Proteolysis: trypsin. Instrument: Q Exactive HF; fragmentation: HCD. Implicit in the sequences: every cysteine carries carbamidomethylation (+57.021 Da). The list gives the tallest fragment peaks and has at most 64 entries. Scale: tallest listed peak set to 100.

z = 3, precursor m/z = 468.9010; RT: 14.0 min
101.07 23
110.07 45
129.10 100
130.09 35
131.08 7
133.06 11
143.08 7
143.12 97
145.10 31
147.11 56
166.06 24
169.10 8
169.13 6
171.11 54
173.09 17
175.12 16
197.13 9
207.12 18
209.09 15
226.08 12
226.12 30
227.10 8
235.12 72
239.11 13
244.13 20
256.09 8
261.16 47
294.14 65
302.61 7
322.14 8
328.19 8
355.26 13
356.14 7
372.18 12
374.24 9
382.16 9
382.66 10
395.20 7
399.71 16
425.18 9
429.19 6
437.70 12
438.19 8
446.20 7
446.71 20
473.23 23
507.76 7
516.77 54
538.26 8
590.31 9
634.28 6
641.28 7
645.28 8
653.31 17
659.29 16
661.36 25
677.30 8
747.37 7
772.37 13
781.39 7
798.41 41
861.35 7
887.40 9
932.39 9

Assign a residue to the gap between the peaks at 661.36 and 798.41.
The residue mass of histidine (H) is 137.06, which matches the gap of 137.05.

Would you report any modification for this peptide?
None.

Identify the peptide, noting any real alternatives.
VASDPHHASEINK (prob. 0.99)

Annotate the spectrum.
147.11 is y1, 261.16 is y2, 131.08 is y2++, 374.24 is y3, 590.31 is y5, 661.36 is y6, 798.41 is y7, 399.71 is y7++, 516.77 is y9++, 653.31 is y12++, 171.11 is b2, 129.10 is y1-H2O, 130.09 is y1-NH3, 244.13 is y2-NH3, 781.39 is y7-NH3, 507.76 is y9-H2O++, 143.12 is a2, 207.12 is internal PH-CO, 235.12 is internal PH, 372.18 is internal PHH, 425.18 is internal HASE, 659.29 is internal PHHASE, 110.07 is imm. H